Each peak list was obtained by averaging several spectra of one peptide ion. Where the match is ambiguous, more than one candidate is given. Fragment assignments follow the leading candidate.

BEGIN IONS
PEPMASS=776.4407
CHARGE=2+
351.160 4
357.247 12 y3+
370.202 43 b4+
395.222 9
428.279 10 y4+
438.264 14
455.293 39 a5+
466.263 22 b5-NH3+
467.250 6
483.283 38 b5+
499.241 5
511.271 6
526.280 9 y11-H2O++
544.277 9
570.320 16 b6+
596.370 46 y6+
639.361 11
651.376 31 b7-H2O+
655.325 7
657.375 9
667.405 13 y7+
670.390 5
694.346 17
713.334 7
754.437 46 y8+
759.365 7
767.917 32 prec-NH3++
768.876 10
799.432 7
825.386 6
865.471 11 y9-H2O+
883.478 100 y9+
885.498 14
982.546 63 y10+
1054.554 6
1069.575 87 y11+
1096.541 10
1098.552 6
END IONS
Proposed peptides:
* ALANLSVESAPAALPK [high, 99%]
Mods: none; Chemical formula: C69H118N18O22; Theoretical neutral mass: 1550.8668 Da; Backbone bonds with an ion: 9 of 15; Stretches of unproven order: A1-N4, P11-A12, L14-K16

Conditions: The origin of the sample is Zea mays. Method used for fragmentation: CID.